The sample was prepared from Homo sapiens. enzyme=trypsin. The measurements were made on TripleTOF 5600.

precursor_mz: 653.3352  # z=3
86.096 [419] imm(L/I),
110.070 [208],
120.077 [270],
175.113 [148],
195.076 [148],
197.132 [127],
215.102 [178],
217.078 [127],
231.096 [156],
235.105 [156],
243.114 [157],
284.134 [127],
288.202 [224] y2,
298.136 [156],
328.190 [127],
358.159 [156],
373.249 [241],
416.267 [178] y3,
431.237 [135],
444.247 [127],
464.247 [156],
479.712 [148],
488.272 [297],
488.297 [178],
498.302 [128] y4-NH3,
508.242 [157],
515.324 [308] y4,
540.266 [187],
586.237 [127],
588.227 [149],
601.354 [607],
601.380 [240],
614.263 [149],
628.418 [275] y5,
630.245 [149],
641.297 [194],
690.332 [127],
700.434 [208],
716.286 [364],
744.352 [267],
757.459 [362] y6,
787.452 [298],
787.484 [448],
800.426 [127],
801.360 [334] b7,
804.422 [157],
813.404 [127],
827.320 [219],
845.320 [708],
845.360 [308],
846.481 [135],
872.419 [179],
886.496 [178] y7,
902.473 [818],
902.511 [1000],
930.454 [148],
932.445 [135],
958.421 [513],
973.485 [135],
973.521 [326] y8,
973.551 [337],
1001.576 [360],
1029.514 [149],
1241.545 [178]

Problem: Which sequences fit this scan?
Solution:
#1 QLEESVDALSEELVQLR (prob. 0.99)